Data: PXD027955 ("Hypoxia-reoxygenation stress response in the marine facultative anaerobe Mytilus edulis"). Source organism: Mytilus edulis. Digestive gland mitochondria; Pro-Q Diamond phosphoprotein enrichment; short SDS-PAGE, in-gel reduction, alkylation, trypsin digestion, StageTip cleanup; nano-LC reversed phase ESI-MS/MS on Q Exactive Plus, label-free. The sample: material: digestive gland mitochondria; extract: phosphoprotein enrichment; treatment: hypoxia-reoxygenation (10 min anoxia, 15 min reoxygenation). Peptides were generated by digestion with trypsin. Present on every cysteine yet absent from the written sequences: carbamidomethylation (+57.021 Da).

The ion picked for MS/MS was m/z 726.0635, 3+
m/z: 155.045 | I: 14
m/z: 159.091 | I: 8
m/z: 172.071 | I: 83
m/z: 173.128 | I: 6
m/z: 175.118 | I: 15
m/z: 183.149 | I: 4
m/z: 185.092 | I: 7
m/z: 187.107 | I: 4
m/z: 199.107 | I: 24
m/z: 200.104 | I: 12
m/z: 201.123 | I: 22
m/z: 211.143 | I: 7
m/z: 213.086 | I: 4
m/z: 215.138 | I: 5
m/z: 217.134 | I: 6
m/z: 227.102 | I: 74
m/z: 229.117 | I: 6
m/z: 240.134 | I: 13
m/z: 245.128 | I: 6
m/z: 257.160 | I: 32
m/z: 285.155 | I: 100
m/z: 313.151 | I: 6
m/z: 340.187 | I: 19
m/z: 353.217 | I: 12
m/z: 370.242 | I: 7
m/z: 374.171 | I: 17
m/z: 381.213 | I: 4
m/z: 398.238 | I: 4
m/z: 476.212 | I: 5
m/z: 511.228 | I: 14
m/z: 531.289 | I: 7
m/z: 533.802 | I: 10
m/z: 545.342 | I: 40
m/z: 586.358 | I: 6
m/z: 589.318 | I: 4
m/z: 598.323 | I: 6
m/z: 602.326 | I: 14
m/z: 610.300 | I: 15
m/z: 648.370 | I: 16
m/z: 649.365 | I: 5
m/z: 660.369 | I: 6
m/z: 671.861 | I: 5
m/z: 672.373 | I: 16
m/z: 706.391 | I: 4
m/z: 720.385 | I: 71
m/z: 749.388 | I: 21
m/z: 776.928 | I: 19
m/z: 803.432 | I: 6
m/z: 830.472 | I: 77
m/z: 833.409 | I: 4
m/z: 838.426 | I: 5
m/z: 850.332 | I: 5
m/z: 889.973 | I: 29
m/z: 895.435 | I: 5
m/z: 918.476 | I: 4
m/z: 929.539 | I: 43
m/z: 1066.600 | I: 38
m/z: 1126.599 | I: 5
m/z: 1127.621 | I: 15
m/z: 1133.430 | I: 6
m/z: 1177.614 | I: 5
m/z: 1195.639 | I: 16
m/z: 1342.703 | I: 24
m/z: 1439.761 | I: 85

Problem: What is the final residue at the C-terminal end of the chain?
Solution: R, that is, arginine.

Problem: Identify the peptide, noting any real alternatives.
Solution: GNLIPEIPFEHVGIDSLLGR
Match probability: 99%

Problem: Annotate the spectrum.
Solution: 155.045 is b2-NH3; 172.071 is b2; 173.128 is SL-CO internal; 175.118 is y1; 183.149 is IP-CO internal; 199.107 is PE-CO internal; 201.123 is SL internal; 211.143 is IP internal; 217.134 is PF-CO internal; 227.102 is PE internal; 229.117 is ID internal; 245.128 is PF internal; 257.160 is a3; 285.155 is b3; 340.187 is IPE internal; 370.242 is a4; 374.171 is PFE internal; 381.213 is b4-NH3; 398.238 is b4; 511.228 is PFEH internal; 533.802 is y10++; 545.342 is y5; 589.318 is y11-H2O++; 598.323 is y11++; 610.300 is PFEHV internal; 660.369 is y6; 671.861 is y12++; 720.385 is y13++; 776.928 is y14++; 830.472 is y8; 889.973 is y16++; 929.539 is y9; 1066.600 is y10; 1195.639 is y11; 1342.703 is y12; 1439.761 is y13

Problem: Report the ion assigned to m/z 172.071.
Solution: The peak at m/z 172.071 comes from b2, that is, the first 2 residues (GN), charge 1+.

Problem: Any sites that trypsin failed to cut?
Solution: The peptide contains none.

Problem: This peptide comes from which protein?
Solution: Protein phosphatase 1K, mitochondrial (MEDL_33426, A0A8S3SPF8), residues 91 to 110.

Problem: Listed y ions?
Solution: y1, y5, y6, y8, y9, y10, y11, y12, y13, y14 and y16.